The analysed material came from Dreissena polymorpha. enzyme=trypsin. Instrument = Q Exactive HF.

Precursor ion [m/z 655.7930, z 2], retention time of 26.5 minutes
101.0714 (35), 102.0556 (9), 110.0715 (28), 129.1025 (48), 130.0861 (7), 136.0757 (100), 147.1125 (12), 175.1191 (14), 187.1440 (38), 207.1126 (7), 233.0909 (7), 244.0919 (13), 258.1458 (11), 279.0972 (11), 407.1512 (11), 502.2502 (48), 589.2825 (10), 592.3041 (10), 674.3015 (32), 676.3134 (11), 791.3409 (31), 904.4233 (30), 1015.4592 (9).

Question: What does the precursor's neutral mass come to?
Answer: Mass (neutral) 1309.571 Da, computed as (m/z − 1.00728) × 2.

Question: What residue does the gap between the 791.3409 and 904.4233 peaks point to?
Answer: A difference of 113.0824 is observed; it matches leucine or isoleucine (L/I), residue mass 113.0841.

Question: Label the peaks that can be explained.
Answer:
101.07,Imm-Q
102.06,Imm-E
129.10,y1-H2O
130.09,y1-NH3
136.08,Imm-Y
147.11,y1
244.09,internal DQ
258.15,y2-H2O
279.10,b2
407.15,b3
502.25,y4
589.28,y5
676.31,y6
791.34,y7
904.42,y8
1015.46,y9-NH3

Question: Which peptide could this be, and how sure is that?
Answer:
- YDQIDSSPEEK, 99%

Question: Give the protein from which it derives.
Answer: Elongation factor Tu (DPMN_118685, A0A9D4GGW5), residues 92 to 102.

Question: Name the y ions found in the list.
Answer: y1, y4, y5, y6, y7 and y8.

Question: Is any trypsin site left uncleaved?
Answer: None.